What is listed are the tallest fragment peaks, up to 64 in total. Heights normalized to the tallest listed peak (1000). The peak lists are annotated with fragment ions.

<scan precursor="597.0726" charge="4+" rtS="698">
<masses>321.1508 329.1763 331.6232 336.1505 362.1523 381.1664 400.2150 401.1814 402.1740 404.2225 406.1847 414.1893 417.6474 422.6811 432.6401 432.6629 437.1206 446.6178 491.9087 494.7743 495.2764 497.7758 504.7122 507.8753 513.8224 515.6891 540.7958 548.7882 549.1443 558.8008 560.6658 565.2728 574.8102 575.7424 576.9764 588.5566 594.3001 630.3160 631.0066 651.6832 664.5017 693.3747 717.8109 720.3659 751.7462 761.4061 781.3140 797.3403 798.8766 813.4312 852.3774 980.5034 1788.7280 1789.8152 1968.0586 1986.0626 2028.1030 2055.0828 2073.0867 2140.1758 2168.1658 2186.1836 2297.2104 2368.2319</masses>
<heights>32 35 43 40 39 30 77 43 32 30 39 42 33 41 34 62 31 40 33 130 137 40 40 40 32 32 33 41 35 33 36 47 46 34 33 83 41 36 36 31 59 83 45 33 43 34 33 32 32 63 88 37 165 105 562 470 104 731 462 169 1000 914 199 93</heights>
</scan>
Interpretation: none found
Measured neutral mass: 2384.261 Da

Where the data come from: enzyme=trypsin. Fragment spectra were generated by CID and measured on timsTOF Pro.